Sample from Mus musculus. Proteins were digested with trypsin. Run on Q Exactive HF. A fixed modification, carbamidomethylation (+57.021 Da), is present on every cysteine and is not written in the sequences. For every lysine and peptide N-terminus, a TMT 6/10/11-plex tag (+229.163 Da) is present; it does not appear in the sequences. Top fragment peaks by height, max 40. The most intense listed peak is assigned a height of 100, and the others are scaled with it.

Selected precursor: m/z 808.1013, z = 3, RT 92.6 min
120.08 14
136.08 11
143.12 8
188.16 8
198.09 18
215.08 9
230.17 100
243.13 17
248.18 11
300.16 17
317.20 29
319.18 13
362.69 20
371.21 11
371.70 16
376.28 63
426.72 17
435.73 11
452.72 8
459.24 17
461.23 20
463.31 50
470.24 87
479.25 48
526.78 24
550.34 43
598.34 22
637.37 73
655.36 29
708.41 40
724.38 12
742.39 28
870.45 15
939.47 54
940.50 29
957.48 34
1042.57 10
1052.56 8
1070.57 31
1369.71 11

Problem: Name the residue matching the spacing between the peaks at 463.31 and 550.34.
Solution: Gap 87.03: serine (S), residue mass 87.03.

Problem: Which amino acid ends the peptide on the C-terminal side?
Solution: Lysine, written K.

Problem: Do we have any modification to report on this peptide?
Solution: None to report.

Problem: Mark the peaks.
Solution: 376.28 y1 +K; 463.31 y2 +S; 550.34 y3 +S; 637.37 y4 +S; 708.41 y5 +A; 940.50 y7 +MT; 317.20 b1 +S; 598.34 b4 +PPS; 655.36 b5 +G; 742.39 b6 +S; 870.45 b7 +Q; 957.48 b8 +S; 1070.57 b9 +L; 1369.71 b12 +LEG; 724.38 b6-H2O; 939.47 b8-H2O; 1052.56 b9-H2O; 1042.57 a9; 243.13 LE internal; 300.16 LEG internal; 230.17 tag ion

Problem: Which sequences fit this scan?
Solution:
#1 SPPSGSQSLLEGIMTASSSK - high

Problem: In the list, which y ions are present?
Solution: y1, y2, y3, y4, y5 and y7.

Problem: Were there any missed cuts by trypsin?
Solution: No.